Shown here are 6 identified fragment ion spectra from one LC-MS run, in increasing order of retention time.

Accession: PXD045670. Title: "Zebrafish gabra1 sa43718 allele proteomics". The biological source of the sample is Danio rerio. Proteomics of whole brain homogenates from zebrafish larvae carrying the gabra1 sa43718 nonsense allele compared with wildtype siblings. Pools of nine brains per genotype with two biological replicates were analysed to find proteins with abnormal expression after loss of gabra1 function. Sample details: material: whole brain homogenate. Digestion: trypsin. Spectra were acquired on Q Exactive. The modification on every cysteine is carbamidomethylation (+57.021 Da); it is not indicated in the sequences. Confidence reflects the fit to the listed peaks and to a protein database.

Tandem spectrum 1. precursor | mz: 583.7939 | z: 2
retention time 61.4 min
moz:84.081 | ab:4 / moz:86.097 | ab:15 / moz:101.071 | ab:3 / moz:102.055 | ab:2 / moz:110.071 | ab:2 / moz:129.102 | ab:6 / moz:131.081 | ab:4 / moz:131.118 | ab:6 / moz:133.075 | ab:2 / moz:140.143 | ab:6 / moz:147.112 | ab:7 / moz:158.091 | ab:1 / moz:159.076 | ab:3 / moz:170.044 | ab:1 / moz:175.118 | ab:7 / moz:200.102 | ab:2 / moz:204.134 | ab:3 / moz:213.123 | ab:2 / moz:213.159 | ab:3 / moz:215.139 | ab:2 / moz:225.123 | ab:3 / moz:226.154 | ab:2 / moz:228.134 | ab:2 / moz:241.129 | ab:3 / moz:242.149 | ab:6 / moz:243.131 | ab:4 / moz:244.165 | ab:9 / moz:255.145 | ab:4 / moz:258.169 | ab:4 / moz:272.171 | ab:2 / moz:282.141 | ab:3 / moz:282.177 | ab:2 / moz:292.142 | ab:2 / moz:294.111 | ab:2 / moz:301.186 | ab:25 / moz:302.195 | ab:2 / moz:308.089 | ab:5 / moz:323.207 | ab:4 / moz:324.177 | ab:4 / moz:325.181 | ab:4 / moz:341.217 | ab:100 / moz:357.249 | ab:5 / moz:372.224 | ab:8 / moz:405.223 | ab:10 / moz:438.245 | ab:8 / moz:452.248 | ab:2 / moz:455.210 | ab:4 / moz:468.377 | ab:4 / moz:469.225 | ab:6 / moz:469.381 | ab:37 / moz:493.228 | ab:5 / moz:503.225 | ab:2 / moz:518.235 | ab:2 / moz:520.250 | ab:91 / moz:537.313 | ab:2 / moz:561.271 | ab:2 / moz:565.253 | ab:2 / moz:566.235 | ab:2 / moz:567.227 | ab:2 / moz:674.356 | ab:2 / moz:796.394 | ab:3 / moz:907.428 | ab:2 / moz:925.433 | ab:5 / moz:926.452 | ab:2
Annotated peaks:
y1 +K	147.112
y4 +PGH	438.245
y5 +V	537.313
y8 +SGD	796.394
y9 +E	925.433
b2 +LQ	242.149
y1-H2O	129.102
y9-H2O	907.428
b2-NH3	225.123
immonium K-NH3	84.081
immonium L/I	86.097
immonium Q	101.071
immonium E	102.055
immonium H	110.071
Proposed sequence: LQESGDVPGHK
How sure: 90%
Runners-up: none found
Chemical formula: C49H79N15O18
Intensity explained: 14%
Cleavages seen: 5 of 10
Residues whose order the peaks leave open: L1-Q2, S4-D6, P8-H10

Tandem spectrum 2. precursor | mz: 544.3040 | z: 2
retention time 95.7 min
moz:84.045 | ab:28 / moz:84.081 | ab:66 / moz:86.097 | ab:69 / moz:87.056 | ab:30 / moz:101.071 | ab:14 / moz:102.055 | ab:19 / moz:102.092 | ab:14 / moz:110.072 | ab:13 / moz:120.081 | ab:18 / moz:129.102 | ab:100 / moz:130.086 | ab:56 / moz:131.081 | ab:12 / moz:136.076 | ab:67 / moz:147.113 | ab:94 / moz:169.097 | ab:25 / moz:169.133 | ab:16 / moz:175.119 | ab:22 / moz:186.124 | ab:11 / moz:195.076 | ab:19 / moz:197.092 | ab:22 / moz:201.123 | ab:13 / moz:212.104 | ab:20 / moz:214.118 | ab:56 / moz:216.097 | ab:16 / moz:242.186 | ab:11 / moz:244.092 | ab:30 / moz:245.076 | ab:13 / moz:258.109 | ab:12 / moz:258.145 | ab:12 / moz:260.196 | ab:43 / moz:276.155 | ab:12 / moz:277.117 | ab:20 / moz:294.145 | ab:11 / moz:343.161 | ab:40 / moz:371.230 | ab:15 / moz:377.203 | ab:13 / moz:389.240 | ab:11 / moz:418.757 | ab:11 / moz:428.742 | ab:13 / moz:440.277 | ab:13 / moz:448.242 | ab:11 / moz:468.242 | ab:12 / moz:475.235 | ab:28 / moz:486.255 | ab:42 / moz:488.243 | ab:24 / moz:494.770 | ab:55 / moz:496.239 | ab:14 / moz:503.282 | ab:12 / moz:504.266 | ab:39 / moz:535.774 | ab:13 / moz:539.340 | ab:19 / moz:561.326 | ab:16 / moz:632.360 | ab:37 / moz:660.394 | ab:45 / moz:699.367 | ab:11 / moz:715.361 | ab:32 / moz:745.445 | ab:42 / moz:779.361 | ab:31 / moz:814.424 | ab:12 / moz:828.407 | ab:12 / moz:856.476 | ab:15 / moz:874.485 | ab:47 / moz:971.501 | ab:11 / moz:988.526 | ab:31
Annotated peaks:
y1 +K	147.113
y2 +L	260.196
y3 +E	389.240
y4 +D	504.266
y5 +K	632.360
y6 +L	745.445
y7 +E	874.485
y8 +N	988.526
y8^2	494.770
b2 +VN	214.118
b3 +E	343.161
b6 +LKD	699.367
b7 +E	828.407
y1-H2O	129.102
y1-NH3	130.086
y2-H2O	242.186
y3-H2O	371.230
y4-H2O	486.255
y7-H2O	856.476
y7-H2O^2	428.742
y8-NH3	971.501
b2-NH3	197.092
a2	186.124
NE-CO internal	216.097
NE internal	244.092
DE internal	245.076
immonium E-H2O	84.045
immonium K-NH3	84.081
immonium L/I	86.097
immonium N	87.056
immonium E	102.055
Proposed sequence: VNELKDELK
How sure: 99%
Runners-up: none found
Chemical formula: C47H82N12O17
Intensity explained: 63%
Cleavages seen: 8 of 8
Residues whose order the peaks leave open: none

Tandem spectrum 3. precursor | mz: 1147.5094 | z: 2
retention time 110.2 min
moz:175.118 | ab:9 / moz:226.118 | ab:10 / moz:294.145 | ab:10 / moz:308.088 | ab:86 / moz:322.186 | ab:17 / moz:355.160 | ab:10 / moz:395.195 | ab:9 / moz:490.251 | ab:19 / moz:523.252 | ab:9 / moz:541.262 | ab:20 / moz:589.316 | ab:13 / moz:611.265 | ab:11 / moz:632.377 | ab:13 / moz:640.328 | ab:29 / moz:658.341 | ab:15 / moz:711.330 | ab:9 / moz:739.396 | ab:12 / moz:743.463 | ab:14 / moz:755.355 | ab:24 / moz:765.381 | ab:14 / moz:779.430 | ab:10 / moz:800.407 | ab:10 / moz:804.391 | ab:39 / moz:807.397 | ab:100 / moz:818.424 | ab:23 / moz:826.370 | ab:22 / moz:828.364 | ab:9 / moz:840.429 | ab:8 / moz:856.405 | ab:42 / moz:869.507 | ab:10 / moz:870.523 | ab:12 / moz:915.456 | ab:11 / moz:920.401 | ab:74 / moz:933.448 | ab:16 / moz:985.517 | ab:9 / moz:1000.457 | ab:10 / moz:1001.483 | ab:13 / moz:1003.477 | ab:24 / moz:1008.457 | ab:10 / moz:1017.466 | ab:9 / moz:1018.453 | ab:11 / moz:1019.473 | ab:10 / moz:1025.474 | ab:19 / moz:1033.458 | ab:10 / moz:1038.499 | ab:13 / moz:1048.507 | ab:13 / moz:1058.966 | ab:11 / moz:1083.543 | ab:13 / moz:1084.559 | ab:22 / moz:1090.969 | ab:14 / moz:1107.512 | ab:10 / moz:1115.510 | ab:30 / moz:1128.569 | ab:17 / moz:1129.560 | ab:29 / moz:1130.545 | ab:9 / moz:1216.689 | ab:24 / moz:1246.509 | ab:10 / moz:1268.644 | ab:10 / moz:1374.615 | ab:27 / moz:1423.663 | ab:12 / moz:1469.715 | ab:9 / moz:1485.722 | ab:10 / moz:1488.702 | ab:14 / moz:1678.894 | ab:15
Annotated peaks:
y2 +KM[Oxidation]	294.145
y3 +T	395.195
y5 +SE	611.265
y8 +PPD	920.401
y9 +K	1048.507
y18^2	1090.969
b6	711.330
b10	1246.509
b11 +K	1374.615
y8-CH4SO	856.405
y18-CH4SO^2	1058.966
parent-CH4SO^2	1115.510
Proposed sequence: IPQENEYENEKPPDSETKM[Oxidation]
How sure: 90%
Runners-up: none found
Chemical formula: C96H148N24O39S
Intensity explained: 22%
Cleavages seen: 7 of 18
Residues whose order the peaks leave open: P2-E6, Y7-E10, P12-D14, S15-E16, K18-M19

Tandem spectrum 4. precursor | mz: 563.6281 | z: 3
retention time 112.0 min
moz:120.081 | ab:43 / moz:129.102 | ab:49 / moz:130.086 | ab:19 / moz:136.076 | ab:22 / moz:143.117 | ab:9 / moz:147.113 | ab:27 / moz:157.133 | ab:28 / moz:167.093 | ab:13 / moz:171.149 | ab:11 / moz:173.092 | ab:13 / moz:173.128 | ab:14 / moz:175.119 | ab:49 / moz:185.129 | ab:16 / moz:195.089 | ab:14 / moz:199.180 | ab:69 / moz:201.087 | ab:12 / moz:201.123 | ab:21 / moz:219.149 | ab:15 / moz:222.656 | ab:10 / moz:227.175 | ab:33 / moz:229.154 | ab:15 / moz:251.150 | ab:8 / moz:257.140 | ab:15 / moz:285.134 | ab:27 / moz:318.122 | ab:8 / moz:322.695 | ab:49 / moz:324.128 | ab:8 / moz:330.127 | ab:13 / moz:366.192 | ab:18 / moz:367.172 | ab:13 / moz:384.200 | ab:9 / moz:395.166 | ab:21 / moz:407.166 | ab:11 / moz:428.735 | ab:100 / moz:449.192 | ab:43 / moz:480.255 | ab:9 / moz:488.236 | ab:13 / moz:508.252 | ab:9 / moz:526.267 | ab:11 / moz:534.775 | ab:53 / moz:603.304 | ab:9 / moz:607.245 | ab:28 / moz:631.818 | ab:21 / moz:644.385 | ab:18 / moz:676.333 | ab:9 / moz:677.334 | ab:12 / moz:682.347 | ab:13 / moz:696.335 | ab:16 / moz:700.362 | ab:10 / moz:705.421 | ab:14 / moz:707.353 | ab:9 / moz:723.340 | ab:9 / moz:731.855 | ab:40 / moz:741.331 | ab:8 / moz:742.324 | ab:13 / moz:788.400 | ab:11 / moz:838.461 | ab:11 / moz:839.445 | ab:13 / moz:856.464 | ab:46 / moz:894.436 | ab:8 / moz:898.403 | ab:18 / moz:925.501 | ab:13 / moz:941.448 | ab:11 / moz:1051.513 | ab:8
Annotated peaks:
y1 +R	175.119
y3^2 +LR	222.656
y5 +AE	644.385
y5^2	322.695
y7 +PD	856.464
y7^2	428.735
y9^2 +PD	534.775
y10^2 +H	603.304
y11^2 +G	631.818
y12^2 +E	696.335
y13^2 +A	731.855
y13^3	488.236
y14^2 +L	788.400
b2 +LL	227.175
y9-NH3	1051.513
y9-NH3^2	526.267
y13-NH3^2	723.340
a2	199.180
LA-CO internal	157.133
GH-CO internal	167.093
AE-CO internal	173.092
LA internal	185.129
GH internal	195.089
AE internal	201.087
EGH internal	324.128
AEGH internal	395.166
GHPD internal	407.166
PDAELR internal	682.347
Proposed sequence: LLAEGHPDPDAELRR
How sure: 99%
Runners-up: none found
Chemical formula: C72H117N23O24
Intensity explained: 54%
Cleavages seen: 10 of 14
Residues whose order the peaks leave open: P7-D8, P9-D10, A11-E12, L13-R14

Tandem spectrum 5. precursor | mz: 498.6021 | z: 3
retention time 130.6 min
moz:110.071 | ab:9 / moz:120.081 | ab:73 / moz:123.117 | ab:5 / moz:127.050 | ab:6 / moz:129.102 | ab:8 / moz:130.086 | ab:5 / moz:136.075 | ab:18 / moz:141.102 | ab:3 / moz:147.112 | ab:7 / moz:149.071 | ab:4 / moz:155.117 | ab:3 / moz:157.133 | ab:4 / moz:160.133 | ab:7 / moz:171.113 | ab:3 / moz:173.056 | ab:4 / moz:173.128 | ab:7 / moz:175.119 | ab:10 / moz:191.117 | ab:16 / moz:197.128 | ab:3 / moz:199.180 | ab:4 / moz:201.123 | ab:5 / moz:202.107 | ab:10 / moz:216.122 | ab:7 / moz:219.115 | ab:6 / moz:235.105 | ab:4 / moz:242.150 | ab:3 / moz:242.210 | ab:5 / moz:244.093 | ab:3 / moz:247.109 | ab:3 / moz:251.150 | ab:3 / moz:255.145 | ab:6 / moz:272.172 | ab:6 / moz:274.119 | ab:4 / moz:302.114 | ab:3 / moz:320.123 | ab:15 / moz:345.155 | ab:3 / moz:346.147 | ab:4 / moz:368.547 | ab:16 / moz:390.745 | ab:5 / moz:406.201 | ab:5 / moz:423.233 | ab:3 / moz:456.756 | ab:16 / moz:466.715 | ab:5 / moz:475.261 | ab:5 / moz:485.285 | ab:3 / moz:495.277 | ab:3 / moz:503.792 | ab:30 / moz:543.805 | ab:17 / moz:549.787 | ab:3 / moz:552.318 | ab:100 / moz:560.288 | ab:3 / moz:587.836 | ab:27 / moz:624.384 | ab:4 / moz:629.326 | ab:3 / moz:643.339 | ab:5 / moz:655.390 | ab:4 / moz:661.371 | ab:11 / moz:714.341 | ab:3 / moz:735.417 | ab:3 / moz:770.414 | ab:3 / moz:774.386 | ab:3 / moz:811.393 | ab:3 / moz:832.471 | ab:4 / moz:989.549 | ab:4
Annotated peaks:
y1 +R	175.119
y2 +P	272.172
y6	624.384
y7^2 +R	390.745
y9^2 +PE	503.792
y10^2 +P	552.318
y11^2 +A	587.836
y12^2 +F	661.371
b2 +GD	173.056
b3 +F	320.123
y2-NH3	255.145
y9-NH3	989.549
y9-NH3^2	495.277
y10-NH3^2	543.805
b3-H2O	302.114
FA-CO internal	191.117
FA internal	219.115
immonium F	120.081
Proposed sequence: GDFAPPERAPALPR
How sure: 99%
Runners-up: none found
Chemical formula: C67H104N20O19
Intensity explained: 59%
Cleavages seen: 8 of 13
Residues whose order the peaks leave open: G1-D2, P6-E7, A9-L12

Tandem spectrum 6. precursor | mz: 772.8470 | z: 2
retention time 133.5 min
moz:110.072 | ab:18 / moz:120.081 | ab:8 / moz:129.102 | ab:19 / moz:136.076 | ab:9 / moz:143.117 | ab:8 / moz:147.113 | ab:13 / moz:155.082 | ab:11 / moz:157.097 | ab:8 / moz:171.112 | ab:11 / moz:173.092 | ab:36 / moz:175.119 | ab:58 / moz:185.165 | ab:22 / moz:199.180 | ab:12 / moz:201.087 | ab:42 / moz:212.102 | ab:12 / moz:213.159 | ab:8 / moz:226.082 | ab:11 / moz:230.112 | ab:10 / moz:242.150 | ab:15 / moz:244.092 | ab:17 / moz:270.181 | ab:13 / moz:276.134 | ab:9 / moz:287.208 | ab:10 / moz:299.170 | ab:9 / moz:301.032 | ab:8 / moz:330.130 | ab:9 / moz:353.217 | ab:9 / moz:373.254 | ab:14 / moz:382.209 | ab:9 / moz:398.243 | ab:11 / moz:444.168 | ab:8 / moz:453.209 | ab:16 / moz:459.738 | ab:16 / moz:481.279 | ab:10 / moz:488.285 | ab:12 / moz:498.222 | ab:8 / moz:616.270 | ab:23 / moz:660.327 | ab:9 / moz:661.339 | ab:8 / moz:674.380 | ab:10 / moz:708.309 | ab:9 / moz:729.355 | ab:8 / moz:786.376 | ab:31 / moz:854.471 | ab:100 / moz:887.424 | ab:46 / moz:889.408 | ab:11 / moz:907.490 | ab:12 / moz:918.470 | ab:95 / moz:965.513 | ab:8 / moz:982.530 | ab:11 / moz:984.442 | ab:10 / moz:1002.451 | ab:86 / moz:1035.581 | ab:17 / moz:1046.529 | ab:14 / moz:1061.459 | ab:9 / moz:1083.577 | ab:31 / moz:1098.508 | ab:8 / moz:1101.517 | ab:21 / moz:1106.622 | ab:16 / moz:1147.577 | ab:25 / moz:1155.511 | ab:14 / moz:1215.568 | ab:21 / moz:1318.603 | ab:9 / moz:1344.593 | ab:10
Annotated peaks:
y1 +R	175.119
y3 +YD	453.209
y4 +Y	616.270
y5 +L	729.355
y6 +G	786.376
y7 +T	887.424
y8 +D	1002.451
y9 +V	1101.517
y10 +N	1215.568
y11 +E	1344.593
b2 +AE	201.087
b3 +E	330.130
b4 +N	444.168
y8-H2O	984.442
a2	173.092
immonium Y	136.076
Proposed sequence: AEENVDTGLYYDR
How sure: 99%
Runners-up: none found
Chemical formula: C66H97N17O26
Intensity explained: 36%
Cleavages seen: 10 of 12
Residues whose order the peaks leave open: A1-E2, Y11-D12
Looks chimeric with: VGLQTQPM[Oxidation]SVDVVR (2+, m/z 772.91): b2 157.097, b3 270.181, y3 373.254, y4 488.285, y6 674.380, y8 918.470, y9 1046.529, y10 1147.577